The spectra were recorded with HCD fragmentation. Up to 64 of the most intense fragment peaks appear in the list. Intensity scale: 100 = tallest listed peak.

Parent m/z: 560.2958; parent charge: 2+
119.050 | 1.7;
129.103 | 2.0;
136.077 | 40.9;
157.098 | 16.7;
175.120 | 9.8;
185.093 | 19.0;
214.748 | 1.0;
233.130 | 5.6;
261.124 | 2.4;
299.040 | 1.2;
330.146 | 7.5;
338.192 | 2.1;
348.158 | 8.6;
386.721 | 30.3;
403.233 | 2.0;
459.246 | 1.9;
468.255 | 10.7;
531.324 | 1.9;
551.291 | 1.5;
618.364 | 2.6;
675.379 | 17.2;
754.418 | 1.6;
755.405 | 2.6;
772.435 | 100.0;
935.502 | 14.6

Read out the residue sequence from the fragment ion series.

The uncharged mass of the precursor at m/z 560.2958 (2+) is 1118.577 Da.

y ladder, starting at 19.018 for water plus a proton, read from the C-terminus:
y1 175.120: +156.102 = R
y3 403.233: +228.113 = a gap consistent with D + L/I, or E + V, or M + P
y4 531.324: +128.091 = K
y5 618.364: +87.040 = S
y6 675.379: +57.015 = G
y7 772.435: +97.056 = P
y8 935.502: +163.067 = Y
From the final y ion to the whole peptide (MH+): 184.08 = a gap consistent with P + S

For the b series, read from the N-terminus and start from a proton (1.007):
b2 185.093: +184.086 = a gap consistent with P + S
b3 348.158: +163.065 = Y

Reading, N- to C-terminus: <184.086>YPGSK<228.113>R (unresolved stretches are given as masses).

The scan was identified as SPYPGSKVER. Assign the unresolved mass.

SP accounts for the 184.086 gap (calc. 184.085).
VE accounts for the 228.113 gap (calc. 228.111).
Whole peptide: calculated 1118.572 Da, measured 1118.577.

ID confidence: 99%
Matched peaks: [(136.077, "immonium Y"), (157.098, "a2"), (175.120, "y1"), (185.093, "b2"), (233.130, "int. PY-CO"), (261.124, "int. PY"), (330.146, "b3-H2O"), (338.192, "y6++"), (348.158, "b3"), (386.721, "y7++"), (403.233, "y3"), (459.246, "y8-H2O++"), (468.255, "y8++"), (531.324, "y4"), (551.291, "parent-H2O++"), (618.364, "y5"), (675.379, "y6"), (754.418, "y7-H2O"), (755.405, "y7-NH3"), (772.435, "y7"), (935.502, "y8")]